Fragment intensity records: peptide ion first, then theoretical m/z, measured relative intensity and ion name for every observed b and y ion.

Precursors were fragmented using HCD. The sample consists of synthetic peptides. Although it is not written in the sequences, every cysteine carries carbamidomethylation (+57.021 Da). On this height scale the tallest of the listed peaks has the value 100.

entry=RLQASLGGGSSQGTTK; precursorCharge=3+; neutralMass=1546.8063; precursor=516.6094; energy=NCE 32
147.113 : 25 [y1]; 235.148 : 4 [b4++]; 248.160 : 9 [y2]
270.192 : 5 [b2]; 278.664 : 15 [b5++]; 311.164 : 3 [y6++]
335.206 : 4 [b6++]; 349.208 : 6 [y3]; 354.680 : 4 [y7++]
363.716 : 6 [b7++]; 392.227 : 5 [b8++]; 398.251 : 13 [b3]
406.230 : 29 [y4]; 411.701 : 3 [y9++]; 440.212 : 5 [y10++]
469.288 : 26 [b4]; 534.288 : 17 [y5]; 556.320 : 100 [b5]
621.320 : 43 [y6]; 669.404 : 48 [b6]; 708.352 : 23 [y7]
726.426 : 33 [b7]; 765.374 : 28 [y8]; 783.447 : 9 [b8]
822.395 : 36 [y9]; 840.469 : 15 [b9]; 879.417 : 91 [y10]
992.501 : 5 [y11]
$$$$

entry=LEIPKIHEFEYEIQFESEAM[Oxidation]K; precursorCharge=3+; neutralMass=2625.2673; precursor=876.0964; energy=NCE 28
147.113 : 7 [y1]; 243.134 : 100 [b2]; 294.148 : 9 [y2]
356.218 : 16 [b3]; 365.185 : 10 [y3]; 480.779 : 5 [b8++]
494.228 : 3 [y4]; 549.760 : 3 [y9++]; 581.260 : 16 [y5]
614.282 : 3 [y10++]; 618.835 : 21 [b10++]; 700.366 : 16 [b11++]
710.303 : 14 [y6]; 764.888 : 36 [b12++]; 831.509 : 3 [b7]
857.371 : 38 [y7]; 885.459 : 9 [b14++]; 966.920 : 5 [y15++]
985.430 : 22 [y8]; 1098.514 : 17 [y9]; 1136.036 : 19 [y18++]
1227.556 : 9 [y10]; 1236.662 : 7 [b10]; 1240.588 : 3 [b20++]
1390.620 : 7 [y11]; 1399.726 : 5 [b11]; 1528.768 : 7 [b12]
1641.852 : 5 [b13]
$$$$

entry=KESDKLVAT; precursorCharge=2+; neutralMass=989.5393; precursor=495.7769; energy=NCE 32
120.066 : 100 [y1]; 191.103 : 100 [y2]; 258.145 : 20 [b2]
290.171 : 7 [y3]; 351.195 : 11 [b6++]; 400.729 : 39 [b7++]
436.248 : 26 [b8++]; 460.204 : 46 [b4]; 531.350 : 9 [y5]
588.299 : 74 [b5]; 701.383 : 83 [b6]; 733.409 : 37 [y7]
800.451 : 80 [b7]; 862.452 : 33 [y8]; 871.488 : 24 [b8]
$$$$